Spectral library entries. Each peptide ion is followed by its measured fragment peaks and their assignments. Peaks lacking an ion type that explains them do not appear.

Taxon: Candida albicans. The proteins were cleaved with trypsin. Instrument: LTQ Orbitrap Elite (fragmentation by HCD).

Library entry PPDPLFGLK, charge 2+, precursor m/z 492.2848
[
120.082 = 999 immonium F
129.103 = 503 y1-H2O+
130.087 = 402 y1-NH3+
147.114 = 459 y1+
177.103 = 65 b2-H2O+
260.199 = 152 y2+
292.130 = 72 b3-H2O+
310.141 = 165 b3+
317.219 = 100 y3+
443.756 = 85 y8++
464.291 = 108 y4+
674.427 = 420 y6+
724.372 = 97 b7+
789.454 = 76 y7+
886.508 = 161 y8+
]
Confidence: 99%

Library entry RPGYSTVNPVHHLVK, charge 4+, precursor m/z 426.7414
[
110.072 = 500 immonium H
129.103 = 463 y1-H2O+
130.087 = 303 y1-NH3+
136.076 = 917 immonium Y
147.114 = 401 y1+
155.082 = 78 internal PG
173.130 = 999 internal TV-CO
201.124 = 230 internal TV
214.120 = 79 internal VN
246.183 = 143 y2+
251.151 = 123 internal HL
254.163 = 214 b2+
275.126 = 107 internal HH
311.184 = 488 b3+
349.195 = 144 y12++++
388.211 = 62 internal HHL
415.258 = 281 y7++
446.254 = 273 a4+
463.767 = 75 y8-NH3++
471.250 = 69 internal PVHH
472.281 = 129 y8++
474.249 = 281 b4+
487.282 = 84 internal VHHL
496.327 = 163 y4+
533.285 = 75 a5+
543.271 = 168 b5-H2O+
561.281 = 108 b5+
584.335 = 95 internal PVHHL
633.389 = 155 y5+
644.313 = 178 b6-H2O+
662.329 = 244 b6+
683.404 = 89 internal PVHHLV
732.456 = 67 y6+
829.512 = 177 y7+
]
Confidence: 99%